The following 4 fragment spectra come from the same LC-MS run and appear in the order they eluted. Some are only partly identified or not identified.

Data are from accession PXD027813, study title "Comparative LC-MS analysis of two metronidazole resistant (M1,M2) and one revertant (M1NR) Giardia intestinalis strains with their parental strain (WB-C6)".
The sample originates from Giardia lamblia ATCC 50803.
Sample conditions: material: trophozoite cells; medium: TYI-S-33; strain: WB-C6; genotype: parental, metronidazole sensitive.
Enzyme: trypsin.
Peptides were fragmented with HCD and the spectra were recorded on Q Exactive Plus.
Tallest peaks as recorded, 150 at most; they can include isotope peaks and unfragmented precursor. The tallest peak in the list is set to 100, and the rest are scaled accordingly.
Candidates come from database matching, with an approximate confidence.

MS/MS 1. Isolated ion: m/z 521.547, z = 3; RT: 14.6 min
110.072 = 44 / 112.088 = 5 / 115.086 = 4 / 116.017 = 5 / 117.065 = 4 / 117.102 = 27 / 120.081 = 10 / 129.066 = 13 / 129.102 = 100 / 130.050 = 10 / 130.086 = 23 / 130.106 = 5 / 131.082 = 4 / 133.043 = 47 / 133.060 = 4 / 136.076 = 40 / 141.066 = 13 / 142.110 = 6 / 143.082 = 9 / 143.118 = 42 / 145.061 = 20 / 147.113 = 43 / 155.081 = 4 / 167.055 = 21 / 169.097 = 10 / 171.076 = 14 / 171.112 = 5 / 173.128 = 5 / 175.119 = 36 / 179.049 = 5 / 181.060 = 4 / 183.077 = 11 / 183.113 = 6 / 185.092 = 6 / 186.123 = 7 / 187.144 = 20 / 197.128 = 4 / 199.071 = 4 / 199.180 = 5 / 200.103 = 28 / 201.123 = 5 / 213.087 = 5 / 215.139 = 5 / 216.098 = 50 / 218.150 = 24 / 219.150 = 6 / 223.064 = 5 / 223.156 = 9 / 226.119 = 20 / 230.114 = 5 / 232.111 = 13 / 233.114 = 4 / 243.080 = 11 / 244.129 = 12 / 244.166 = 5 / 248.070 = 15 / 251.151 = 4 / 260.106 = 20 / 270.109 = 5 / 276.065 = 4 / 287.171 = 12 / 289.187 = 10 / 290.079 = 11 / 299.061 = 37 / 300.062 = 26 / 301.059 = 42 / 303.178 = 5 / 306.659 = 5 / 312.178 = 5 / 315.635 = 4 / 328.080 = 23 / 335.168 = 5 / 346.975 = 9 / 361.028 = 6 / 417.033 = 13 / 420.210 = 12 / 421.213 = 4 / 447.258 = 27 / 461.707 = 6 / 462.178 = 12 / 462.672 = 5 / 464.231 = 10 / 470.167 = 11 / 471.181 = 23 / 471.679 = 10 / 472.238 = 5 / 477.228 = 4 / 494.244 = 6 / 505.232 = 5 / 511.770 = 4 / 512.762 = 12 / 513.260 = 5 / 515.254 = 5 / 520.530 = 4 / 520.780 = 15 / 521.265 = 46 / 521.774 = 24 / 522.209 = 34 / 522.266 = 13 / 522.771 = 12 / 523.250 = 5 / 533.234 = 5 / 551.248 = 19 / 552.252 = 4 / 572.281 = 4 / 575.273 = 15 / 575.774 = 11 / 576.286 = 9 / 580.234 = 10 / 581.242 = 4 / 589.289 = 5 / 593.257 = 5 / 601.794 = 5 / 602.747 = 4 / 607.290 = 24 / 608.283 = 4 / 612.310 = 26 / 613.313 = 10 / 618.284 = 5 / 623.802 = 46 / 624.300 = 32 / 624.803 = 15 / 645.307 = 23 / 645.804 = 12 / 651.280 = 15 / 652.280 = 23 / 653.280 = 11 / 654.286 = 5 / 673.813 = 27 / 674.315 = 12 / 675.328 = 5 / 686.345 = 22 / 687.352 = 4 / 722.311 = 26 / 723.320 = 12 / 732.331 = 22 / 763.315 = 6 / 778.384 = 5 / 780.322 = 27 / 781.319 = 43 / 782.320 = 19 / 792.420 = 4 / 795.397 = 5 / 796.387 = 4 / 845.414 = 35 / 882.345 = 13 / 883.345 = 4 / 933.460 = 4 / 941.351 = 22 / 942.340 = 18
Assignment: DKSGYEC[+57.0215]DC[+57.0215]GTAAK picked at isotope +1 (prob. 0.99)
Molecular formula: C61H96N18O26S2; Theoretical neutral mass: 1560.6185 Da; Share of listed intensity explained: 24%; Neutral mass: 1561.619 Da (M+1 peak)
Assignments:
129.102,y_1-H2O
130.086,y_1-NH3
130.106,y_1-H2O 13C
133.043,imm. C(cam)
136.076,imm. Y
147.113,y_1
201.123,y_2-NH3
218.150,y_2
226.119,b_2-H2O
244.129,b_2
289.187,y_3
447.258,y_5
523.250,a_5
533.234,b_5-H2O
551.248,b_5
552.252,b_5 13C
607.290,y_6
722.311,y_7
723.320,y_7 13C
781.319,precursor++
882.345,y_8
883.345,y_8 13C

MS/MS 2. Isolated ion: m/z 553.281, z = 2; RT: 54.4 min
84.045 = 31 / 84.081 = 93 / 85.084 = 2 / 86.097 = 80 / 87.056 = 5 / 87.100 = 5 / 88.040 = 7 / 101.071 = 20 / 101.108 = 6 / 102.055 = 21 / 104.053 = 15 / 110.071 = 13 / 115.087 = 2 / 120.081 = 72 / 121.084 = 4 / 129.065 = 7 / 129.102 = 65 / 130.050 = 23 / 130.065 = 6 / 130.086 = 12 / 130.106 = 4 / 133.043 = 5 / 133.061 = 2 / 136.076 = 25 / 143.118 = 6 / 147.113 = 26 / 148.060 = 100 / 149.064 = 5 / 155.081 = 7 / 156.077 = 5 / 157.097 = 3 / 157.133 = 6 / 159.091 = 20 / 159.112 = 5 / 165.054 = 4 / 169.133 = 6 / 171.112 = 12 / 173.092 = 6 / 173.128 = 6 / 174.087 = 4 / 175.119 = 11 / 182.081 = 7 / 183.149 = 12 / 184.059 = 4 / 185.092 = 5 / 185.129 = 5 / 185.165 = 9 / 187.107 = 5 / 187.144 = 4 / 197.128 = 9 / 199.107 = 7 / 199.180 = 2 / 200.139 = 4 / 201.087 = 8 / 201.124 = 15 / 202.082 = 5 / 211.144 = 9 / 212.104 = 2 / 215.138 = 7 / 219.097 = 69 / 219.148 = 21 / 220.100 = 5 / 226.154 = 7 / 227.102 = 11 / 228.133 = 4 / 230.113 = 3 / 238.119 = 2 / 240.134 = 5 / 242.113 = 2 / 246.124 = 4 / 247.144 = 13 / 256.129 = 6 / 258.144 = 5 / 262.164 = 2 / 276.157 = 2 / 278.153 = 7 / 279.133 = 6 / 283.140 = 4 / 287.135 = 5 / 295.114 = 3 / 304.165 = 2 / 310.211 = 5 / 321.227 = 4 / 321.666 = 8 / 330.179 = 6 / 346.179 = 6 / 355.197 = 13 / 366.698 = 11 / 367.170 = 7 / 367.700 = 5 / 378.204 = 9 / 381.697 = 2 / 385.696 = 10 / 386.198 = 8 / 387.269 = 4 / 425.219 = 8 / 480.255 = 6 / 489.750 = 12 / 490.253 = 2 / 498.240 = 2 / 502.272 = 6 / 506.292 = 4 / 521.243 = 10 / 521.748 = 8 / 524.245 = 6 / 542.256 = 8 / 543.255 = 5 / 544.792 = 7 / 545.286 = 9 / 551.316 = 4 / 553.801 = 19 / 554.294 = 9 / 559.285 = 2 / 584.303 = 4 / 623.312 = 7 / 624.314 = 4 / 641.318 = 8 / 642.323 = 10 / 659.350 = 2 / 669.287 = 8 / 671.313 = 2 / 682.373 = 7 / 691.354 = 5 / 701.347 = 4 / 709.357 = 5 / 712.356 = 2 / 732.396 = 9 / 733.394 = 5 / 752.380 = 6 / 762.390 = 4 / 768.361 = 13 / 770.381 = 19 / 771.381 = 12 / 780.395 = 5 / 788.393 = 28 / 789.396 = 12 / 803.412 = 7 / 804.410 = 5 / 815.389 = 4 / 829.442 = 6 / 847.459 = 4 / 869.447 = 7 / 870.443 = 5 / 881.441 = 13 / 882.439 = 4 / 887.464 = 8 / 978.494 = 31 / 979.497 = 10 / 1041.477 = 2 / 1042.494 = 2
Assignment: VFGPTGTQVAE (prob. 0.99)
Molecular formula: C49H76N12O17; Theoretical neutral mass: 1104.5451 Da; Share of listed intensity explained: 33%; Protein match: Large ribosomal subunit protein uL4 (GL50803_0017547, A8B7H8); Protein's organism: Giardia intestinalis; Neutral mass: 1104.547 Da; Peptide ends: one end was not made by the enzyme
Assignments:
84.045,imm. E-H2O
101.071,imm. Q
102.055,imm. E
120.081,imm. F
121.084,imm. F 13C
130.050,y_1-H2O
148.060,y_1
149.064,y_1 13C
201.087,y_2-H2O
219.097,y_2
219.148,a_2
220.100,y_2 13C
238.119,GPT-H2O internal
247.144,b_2
256.129,GPT internal
287.135,GTQ internal
304.165,b_3
559.285,b_6
584.303,PTGTQV internal
642.323,b_7-H2O
770.381,b_8-H2O
771.381,b_8-H2O 13C
788.393,b_8
789.396,b_8 13C
869.447,b_9-H2O
870.443,b_9-H2O 13C
887.464,b_9

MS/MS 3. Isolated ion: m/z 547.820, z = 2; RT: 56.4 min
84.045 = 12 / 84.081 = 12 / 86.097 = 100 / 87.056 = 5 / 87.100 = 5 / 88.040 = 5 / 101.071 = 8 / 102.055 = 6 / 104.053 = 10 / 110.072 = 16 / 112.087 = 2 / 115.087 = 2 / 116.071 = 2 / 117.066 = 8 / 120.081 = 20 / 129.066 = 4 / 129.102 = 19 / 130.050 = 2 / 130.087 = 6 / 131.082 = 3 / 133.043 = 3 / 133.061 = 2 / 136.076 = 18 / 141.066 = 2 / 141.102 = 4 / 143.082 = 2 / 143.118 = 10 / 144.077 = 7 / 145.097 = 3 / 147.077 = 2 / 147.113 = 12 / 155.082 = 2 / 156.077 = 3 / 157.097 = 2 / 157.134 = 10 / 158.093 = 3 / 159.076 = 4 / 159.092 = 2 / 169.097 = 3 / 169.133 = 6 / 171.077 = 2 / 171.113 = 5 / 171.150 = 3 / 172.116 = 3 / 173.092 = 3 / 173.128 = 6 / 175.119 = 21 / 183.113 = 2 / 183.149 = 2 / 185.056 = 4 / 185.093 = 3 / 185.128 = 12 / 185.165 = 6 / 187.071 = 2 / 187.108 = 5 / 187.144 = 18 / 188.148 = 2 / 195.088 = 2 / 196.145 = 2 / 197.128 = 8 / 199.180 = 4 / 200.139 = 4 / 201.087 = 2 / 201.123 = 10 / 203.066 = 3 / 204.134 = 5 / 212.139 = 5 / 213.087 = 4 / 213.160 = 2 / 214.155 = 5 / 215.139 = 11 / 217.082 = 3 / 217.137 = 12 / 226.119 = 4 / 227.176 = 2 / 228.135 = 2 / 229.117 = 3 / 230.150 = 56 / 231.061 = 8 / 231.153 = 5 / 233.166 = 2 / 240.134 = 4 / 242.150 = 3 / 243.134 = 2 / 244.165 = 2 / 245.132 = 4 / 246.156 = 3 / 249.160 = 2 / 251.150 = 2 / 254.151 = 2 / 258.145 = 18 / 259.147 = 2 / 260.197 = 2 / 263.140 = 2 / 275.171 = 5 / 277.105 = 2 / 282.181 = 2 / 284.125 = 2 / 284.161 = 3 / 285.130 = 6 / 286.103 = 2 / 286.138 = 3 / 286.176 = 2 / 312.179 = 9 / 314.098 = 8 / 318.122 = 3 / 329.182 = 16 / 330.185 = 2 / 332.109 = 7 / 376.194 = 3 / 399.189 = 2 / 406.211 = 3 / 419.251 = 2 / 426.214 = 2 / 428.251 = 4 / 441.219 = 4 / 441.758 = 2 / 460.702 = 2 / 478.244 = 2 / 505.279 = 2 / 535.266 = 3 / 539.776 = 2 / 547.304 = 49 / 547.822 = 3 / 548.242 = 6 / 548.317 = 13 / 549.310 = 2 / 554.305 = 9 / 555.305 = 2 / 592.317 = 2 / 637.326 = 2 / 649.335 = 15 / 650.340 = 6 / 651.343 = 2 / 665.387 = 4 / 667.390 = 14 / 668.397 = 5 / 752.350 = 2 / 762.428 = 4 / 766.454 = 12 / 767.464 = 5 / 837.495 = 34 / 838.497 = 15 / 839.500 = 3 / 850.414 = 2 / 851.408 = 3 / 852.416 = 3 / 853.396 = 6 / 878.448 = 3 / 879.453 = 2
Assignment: [+57.0215]-SIAVLLEHR (prob. 0.65)
Neutral mass: 1093.625 Da
Assignments:
84.045,imm. E-H2O
86.097,imm. L/I
87.100,imm. L/I 13C
102.055,imm. E
110.072,imm. H
112.087,imm. R-NH3
117.066,a_1
143.118,AV-CO internal
157.134,IA-CO internal
158.093,y_1-NH3
171.113,AV internal
175.119,y_1
185.128,IA internal
185.165,VL-CO internal
199.180,LL-CO internal
213.160,VL internal
215.139,LE-CO internal
227.176,LL internal
230.150,a_2
231.153,a_2 13C
240.134,b_2-H2O
243.134,LE internal
258.145,b_2
259.147,b_2 13C
312.179,y_2
329.182,b_3
330.185,b_3 13C
419.251,y_7++
428.251,b_4
441.219,y_3
547.822,precursor++
554.305,y_4
555.305,y_4 13C
667.390,y_5
668.397,y_5 13C
766.454,y_6
767.464,y_6 13C
837.495,y_7
838.497,y_7 13C
839.500,y_7 13C2

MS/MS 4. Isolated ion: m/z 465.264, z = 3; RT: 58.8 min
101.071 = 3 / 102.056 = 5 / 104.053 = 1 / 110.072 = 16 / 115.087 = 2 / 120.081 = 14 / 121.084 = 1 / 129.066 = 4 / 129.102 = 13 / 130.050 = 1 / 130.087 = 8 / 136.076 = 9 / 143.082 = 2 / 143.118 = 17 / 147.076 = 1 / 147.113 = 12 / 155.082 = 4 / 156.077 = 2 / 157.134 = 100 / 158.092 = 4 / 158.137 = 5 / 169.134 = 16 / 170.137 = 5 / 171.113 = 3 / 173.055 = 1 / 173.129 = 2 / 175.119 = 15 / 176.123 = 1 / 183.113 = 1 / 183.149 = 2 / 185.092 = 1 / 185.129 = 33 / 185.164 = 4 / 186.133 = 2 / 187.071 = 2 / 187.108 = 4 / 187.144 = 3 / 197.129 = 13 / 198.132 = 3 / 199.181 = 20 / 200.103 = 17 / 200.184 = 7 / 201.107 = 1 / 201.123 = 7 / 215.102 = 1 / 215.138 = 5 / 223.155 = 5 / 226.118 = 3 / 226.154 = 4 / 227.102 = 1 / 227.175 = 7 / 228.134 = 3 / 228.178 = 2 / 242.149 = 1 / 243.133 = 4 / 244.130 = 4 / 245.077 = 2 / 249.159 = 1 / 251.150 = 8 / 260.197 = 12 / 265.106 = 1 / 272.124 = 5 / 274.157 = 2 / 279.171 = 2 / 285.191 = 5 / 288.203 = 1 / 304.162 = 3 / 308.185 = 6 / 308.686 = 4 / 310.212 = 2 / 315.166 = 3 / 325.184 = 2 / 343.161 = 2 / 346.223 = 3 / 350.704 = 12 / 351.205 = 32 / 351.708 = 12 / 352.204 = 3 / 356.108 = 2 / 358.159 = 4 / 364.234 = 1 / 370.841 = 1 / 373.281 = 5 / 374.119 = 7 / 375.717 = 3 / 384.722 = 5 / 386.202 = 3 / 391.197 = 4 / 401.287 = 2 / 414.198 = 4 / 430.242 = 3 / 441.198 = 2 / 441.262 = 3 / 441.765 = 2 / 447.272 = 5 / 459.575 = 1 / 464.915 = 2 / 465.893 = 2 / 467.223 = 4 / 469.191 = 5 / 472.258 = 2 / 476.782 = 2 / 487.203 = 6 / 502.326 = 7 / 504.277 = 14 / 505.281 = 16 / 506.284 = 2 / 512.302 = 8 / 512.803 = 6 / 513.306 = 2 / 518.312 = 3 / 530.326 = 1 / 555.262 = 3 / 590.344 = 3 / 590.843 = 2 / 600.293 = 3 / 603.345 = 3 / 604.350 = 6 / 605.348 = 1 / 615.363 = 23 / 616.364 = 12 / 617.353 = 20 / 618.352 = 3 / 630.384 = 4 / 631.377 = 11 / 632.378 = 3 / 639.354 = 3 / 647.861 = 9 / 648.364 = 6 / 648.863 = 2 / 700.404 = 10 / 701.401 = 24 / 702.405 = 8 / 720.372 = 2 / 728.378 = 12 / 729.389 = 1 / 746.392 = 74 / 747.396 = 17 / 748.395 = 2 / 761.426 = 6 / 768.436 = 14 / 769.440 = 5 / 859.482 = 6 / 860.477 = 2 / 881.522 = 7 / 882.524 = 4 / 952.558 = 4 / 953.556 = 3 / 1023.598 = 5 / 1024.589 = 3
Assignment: VN[+0.9840]GVAALHTEIIR (prob. 0.98)
Molecular formula: C61H104N18O19; Theoretical neutral mass: 1392.7725 Da; Share of listed intensity explained: 17%; Protein match: Alpha-1,4 glucan phosphorylase (GL50803_006226, E2RTR2); Protein's organism: Giardia intestinalis; Neutral mass: 1392.770 Da
Assignments:
102.056,imm. E
110.072,imm. H
158.092,y_1-NH3
175.119,y_1
176.123,y_1 13C
187.108,a_2
215.102,b_2
228.134,GVA internal
242.149,VAA internal
244.130,a_3
272.124,b_3
288.203,y_2
343.161,N[+0.9840]GVA internal
375.717,y_6-H2O++
384.722,y_6++
401.287,y_3
441.262,y_7++
441.765,y_7++ 13C
476.782,y_8++
512.302,y_9++
512.803,y_9++ 13C
513.306,y_9++ 13C2
530.326,y_4
590.344,y_11++
590.843,y_11++ 13C
631.377,y_5
632.378,y_5 13C
647.861,y_12++
648.364,y_12++ 13C
648.863,y_12++ 13C2
768.436,y_6
769.440,y_6 13C
881.522,y_7
882.524,y_7 13C
952.558,y_8
953.556,y_8 13C
1023.598,y_9